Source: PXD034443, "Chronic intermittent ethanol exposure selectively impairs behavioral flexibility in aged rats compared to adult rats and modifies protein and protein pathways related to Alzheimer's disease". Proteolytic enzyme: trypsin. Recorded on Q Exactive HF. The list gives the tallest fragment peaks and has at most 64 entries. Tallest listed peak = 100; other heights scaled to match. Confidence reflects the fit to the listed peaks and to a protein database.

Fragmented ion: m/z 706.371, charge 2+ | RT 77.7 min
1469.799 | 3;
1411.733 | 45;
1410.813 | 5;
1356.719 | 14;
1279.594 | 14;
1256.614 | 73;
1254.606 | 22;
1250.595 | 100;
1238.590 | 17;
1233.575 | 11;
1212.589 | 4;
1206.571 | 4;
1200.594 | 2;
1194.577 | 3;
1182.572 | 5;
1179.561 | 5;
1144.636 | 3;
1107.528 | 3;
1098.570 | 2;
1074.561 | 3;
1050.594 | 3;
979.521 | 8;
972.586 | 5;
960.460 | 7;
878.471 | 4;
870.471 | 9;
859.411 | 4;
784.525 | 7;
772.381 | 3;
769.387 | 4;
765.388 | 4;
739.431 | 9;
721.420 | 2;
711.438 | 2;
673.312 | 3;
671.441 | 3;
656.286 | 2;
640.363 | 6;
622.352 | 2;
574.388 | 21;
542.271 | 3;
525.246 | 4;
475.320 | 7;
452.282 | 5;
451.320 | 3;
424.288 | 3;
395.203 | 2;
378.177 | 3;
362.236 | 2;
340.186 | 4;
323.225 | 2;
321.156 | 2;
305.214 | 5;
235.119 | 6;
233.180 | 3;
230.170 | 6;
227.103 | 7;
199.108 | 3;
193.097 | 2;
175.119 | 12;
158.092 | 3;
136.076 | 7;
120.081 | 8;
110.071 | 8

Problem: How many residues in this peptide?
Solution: Peptide length = 9 residues.

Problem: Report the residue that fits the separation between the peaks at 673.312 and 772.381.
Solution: The spacing of 99.069 matches valine (V), whose residue mass is 99.068.

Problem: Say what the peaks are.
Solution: 175.119: y1 +R, 395.203: y3 +GY, 542.271: y4 +F, 673.312: y5 +M, 772.381: y6 +V, 859.411: y7 +S, 960.460: y8 +T, 452.282: b1 +[TMTpro]-F, 640.363: b3 +TS, 739.431: b4 +V, 870.471: b5 +M, 1074.561: b7 +FG, 158.092: y1-NH3, 321.156: y2-NH3, 378.177: y3-NH3, 525.246: y4-NH3, 656.286: y5-NH3, 622.352: b3-H2O, 721.420: b4-H2O, 424.288: a1, 711.438: a4, 1411.733: parent, 120.081: imm(F), 136.076: imm(Y), 305.214: whole tag

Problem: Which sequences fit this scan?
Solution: [TMTpro]-FTSVMFGYR
Probability: 99%

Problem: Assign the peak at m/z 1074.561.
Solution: Ion b7 is the peak at m/z 1074.561: the first 7 residues (FTSVMFG), charge 1+.

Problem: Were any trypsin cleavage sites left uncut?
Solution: It has none.

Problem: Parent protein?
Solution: Phospholipase ABHD3 (Abhd3, D4A3D4), residues 440 to 448.

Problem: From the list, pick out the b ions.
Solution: b1, b3, b4, b5 and b7.